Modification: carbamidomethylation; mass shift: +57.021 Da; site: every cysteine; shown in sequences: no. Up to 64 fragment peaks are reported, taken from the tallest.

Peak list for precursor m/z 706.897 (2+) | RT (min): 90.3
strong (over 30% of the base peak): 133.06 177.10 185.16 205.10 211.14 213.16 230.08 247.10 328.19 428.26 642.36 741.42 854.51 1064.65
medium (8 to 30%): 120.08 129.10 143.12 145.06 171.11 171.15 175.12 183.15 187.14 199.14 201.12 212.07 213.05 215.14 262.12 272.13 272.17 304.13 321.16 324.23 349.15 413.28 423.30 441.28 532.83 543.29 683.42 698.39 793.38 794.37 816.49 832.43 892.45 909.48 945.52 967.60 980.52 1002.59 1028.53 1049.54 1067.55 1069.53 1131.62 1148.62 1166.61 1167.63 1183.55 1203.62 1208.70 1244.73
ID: GFGSPLIVVDGVPR (confidence 0.99)
PTMs: none; Chemical formula: C65H105N17O18; Matched intensity: 43%; Cleavages seen: 11 of 13; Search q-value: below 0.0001; Measured neutral mass: 1411.779 Da
Fragment assignments:
- 120.08: immonium F
- 175.12: y(1)
- 177.10: a(2)
- 205.10: b(2)
- 262.12: b(3)
- 272.13: internal-VDG
- 272.17: y(2)
- 321.16: a(4)
- 324.23: internal-PLI
- 349.15: b(4)
- 423.30: internal-PLIV
- 428.26: y(4)
- 532.83: y(10)²⁺
- 543.29: y(5)
- 642.36: y(6)
- 741.42: y(7)
- 854.51: y(8)
- 967.60: y(9)
- 1064.65: y(10)
- 1208.70: y(12)
Probable second peptide in the scan: VLDLIAHM[Oxidation]ASVNN, charge 2, m/z 706.86; its peaks: y(1) 133.06, b(2) 213.16, y(2) 247.10, b(3) 328.19, b(8) 909.48, b(9) 980.52, b(10) 1067.55

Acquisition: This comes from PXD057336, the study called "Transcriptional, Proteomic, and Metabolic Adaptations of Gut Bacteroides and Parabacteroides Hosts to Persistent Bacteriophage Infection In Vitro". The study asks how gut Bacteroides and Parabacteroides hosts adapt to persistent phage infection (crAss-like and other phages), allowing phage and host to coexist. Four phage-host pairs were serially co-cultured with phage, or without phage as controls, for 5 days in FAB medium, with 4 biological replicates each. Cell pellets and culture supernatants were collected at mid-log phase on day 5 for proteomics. Enzyme: trypsin. The instrument in this experiment was Orbitrap Exploris 480; ions were fragmented by HCD.